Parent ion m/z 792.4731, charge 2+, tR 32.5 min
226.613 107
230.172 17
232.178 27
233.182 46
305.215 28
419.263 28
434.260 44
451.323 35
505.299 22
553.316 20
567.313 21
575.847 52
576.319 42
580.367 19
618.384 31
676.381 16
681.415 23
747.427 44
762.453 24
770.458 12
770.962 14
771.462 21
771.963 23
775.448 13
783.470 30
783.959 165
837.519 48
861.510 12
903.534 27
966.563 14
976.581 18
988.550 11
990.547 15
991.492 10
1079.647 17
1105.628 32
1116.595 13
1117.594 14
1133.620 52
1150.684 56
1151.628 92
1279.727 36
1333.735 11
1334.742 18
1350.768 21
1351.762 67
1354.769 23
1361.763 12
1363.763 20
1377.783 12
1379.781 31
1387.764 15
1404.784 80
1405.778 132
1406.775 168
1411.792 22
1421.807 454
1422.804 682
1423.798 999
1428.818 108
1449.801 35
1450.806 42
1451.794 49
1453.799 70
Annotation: 451.32 y1 +K(tmtpro), 580.37 y2 +E, 681.42 y3 +T, 837.52 y4 +R, 419.26 y4^2+, 966.56 y5 +E, 1079.65 y6 +L, 1150.68 y7 +A, 575.85 y7^2+, 434.26 b1 +(tmtpro)-E, 505.30 b2 +A, 618.38 b3 +L, 747.43 b4 +E, 903.53 b5 +R, 1133.62 b7 +TE, 567.31 b7^2+, 1116.60 b7-NH3, 1105.63 a7, 783.47 precursor-H2O^2+, 783.96 precursor-NH3^2+, 305.22 intact tag, 1117.59 b7-NH3 isotope
What it could be:
#1 (tmtpro)-EALERTEK(tmtpro) - confident, 99%
Theoretical neutral mass: 1582.9176 Da; Backbone bonds with an ion: 7 of 7; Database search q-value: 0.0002

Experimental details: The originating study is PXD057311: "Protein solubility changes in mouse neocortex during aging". Species of origin: Mus musculus. Sample details: run type: fraction series; material: neocortex; fraction: basic pH fraction 54. Digestion enzyme: trypsin. Spectra were recorded on Orbitrap Exploris 480 using HCD fragmentation.